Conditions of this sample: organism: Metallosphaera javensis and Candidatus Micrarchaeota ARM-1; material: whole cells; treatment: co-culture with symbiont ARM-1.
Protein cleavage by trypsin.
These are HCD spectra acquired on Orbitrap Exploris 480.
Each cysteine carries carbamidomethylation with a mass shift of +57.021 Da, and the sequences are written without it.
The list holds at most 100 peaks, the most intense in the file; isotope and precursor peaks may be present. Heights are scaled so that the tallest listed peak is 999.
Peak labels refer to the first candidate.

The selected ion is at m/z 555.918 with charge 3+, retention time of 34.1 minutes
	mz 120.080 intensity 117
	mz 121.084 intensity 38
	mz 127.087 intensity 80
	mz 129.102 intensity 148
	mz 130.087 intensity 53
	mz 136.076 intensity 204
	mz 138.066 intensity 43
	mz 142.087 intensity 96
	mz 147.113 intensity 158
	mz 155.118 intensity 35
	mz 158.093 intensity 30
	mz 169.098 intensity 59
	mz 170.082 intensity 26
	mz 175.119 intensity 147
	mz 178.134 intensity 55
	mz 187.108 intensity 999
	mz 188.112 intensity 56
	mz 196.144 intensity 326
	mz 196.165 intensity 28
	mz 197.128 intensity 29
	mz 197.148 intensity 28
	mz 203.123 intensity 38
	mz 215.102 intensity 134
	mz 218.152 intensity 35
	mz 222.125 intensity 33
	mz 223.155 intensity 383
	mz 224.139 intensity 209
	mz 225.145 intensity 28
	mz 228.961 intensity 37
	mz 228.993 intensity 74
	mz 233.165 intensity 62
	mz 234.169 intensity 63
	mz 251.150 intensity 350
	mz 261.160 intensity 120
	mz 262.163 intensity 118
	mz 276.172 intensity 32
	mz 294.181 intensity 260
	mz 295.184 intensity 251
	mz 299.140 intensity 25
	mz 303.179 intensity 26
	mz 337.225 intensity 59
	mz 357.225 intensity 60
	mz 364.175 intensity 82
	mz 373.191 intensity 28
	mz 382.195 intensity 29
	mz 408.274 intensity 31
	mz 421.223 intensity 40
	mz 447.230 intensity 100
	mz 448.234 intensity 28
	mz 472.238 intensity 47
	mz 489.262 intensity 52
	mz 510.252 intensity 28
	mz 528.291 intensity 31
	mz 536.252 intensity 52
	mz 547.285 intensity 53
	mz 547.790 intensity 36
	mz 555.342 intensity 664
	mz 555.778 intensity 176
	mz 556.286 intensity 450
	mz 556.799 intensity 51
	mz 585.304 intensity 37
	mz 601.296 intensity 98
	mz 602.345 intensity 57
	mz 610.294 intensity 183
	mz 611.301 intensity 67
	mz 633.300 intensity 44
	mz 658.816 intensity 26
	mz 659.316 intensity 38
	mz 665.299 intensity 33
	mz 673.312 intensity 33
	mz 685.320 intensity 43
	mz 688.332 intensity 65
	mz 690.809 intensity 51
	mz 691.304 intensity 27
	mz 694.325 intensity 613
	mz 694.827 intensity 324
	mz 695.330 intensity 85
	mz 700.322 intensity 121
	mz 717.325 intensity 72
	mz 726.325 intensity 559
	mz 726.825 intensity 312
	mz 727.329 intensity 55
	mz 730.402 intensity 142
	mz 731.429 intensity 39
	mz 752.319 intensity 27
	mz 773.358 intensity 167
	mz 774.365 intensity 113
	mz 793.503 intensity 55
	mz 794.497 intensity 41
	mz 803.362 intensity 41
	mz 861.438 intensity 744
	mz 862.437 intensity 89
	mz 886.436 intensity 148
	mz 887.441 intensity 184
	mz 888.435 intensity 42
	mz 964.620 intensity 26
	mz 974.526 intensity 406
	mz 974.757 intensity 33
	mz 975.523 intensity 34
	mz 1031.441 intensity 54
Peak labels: [(187.11, "a2"), (694.33, "y12-CH4SO 2+"), (726.33, "y12 2+"), (694.83, "y12-CH4SO 2+ isotope"), (726.83, "y12 2+ isotope"), (175.12, "y1"), (215.10, "b2"), (601.30, "y5-CH4SO"), (695.33, "y12-CH4SO 2+ 2nd isotope"), (717.33, "y12-H2O 2+"), (357.23, "y3-CH4SO"), (188.11, "a2 isotope"), (727.33, "y12 2+ 2nd isotope"), (536.25, "y4"), (690.81, "y11 2+"), (633.30, "y10 2+"), (421.22, "y3"), (665.30, "y5"), (158.09, "y1-NH3"), (752.32, "y6")]
Plausible peptides:
- DVADRLEDSEDM[Oxidation]VR (confidence 0.99)
Modifications: oxidation on M12
Elemental formula: C65H108N20O29S
Theoretical neutral mass: 1664.7312 Da
Explained intensity: 30%
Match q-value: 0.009
Measured neutral mass: 1664.732 Da
Residues the ladder does not order: D1-V2, R5-D8, M12-V13